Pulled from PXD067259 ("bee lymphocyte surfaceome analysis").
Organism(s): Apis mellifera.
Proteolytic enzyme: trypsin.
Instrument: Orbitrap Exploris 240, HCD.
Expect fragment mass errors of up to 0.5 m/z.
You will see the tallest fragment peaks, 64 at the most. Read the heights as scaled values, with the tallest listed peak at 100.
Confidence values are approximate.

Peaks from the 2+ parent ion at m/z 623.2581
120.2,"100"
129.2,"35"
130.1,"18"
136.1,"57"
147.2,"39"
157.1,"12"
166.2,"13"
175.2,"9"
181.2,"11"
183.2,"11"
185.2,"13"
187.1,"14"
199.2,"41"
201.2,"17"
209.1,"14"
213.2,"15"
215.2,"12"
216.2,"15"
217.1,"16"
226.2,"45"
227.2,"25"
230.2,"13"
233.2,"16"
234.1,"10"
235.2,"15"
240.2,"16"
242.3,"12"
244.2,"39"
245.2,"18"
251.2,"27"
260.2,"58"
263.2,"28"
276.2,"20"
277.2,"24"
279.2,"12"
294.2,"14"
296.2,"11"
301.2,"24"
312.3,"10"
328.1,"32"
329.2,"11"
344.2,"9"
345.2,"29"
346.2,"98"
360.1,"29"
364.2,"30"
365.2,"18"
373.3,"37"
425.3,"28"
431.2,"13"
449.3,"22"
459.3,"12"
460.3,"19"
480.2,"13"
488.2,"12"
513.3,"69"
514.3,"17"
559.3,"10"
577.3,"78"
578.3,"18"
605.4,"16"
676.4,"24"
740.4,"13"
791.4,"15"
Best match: ENFDYPDM[Oxidation]AK (confident)
Modified residues: oxidation on M8 | Theoretical neutral mass: 1244.5020 Da | Share of listed intensity explained: 33% | Protein match: Sterol carrier protein 2 (408904, A0A7M7H2V0) | Protein's organism: Apis mellifera | Order not fixed by the main ion series: E1-N2, F3-D4, D7-A9
Labelled peaks:
120.2: Imm-F
577.3: y(5)+
136.1: Imm-Y
226.2: b(2)-H2O+
147.2: y(1)+
244.2: b(2)+
373.3: b(3)-H2O+
129.2: y(1)-H2O+
578.3: y(5)+ isotope
201.2: y(2)-NH3+
216.2: a(2)+
740.4: y(6)+
480.2: y(4)+
488.2: b(4)-H2O+